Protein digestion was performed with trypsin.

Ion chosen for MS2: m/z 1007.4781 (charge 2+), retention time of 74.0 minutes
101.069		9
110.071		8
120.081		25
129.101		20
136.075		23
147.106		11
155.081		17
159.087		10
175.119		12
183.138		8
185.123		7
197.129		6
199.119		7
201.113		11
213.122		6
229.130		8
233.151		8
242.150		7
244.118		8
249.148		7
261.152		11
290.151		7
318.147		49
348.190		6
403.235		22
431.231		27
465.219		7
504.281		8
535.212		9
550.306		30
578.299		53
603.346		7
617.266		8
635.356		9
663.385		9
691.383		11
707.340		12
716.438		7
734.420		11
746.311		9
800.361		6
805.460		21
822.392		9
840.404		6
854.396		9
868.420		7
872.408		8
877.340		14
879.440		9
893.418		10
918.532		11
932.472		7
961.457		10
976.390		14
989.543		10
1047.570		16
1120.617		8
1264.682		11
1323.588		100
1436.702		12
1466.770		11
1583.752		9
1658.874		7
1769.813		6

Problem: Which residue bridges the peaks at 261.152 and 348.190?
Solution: That is a gap of 87.038, so it matches serine (S) (residue mass 87.032).

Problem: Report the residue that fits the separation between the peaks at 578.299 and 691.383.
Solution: The gap equals 113.084 and corresponds to leucine or isoleucine (L/I), which has a residue mass of 113.084.

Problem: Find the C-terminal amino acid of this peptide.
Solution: K, lysine.

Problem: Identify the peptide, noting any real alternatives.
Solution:
1. PGYIFIPADFADEMVSNK (strong)

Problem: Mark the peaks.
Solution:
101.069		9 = none
110.071		8 = none
120.081		25 = Imm-F
129.101		20 = y1-H2O+
136.075		23 = Imm-Y
147.106		11 = none
155.081		17 = b2+
159.087		10 = none
175.119		12 = none
183.138		8 = none
185.123		7 = none
197.129		6 = none
199.119		7 = none
201.113		11 = none
213.122		6 = none
229.130		8 = none
233.151		8 = none
242.150		7 = none
244.118		8 = none
249.148		7 = none
261.152		11 = y2+
290.151		7 = a3+
318.147		49 = b3+
348.190		6 = y3+
403.235		22 = a4+
431.231		27 = b4+
465.219		7 = none
504.281		8 = none
535.212		9 = none
550.306		30 = a5+
578.299		53 = b5+
603.346		7 = none
617.266		8 = none
635.356		9 = none
663.385		9 = a6+
691.383		11 = b6+
707.340		12 = y6+
716.438		7 = none
734.420		11 = none
746.311		9 = none
800.361		6 = none
805.460		21 = none
822.392		9 = none
840.404		6 = y15-NH3++
854.396		9 = none
868.420		7 = none
872.408		8 = none
877.340		14 = none
879.440		9 = none
893.418		10 = y8+
918.532		11 = none
932.472		7 = none
961.457		10 = none
976.390		14 = none
989.543		10 = none
1047.570		16 = none
1120.617		8 = none
1264.682		11 = none
1323.588		100 = y12+
1436.702		12 = b13+
1466.770		11 = none
1583.752		9 = y14+
1658.874		7 = none
1769.813		6 = none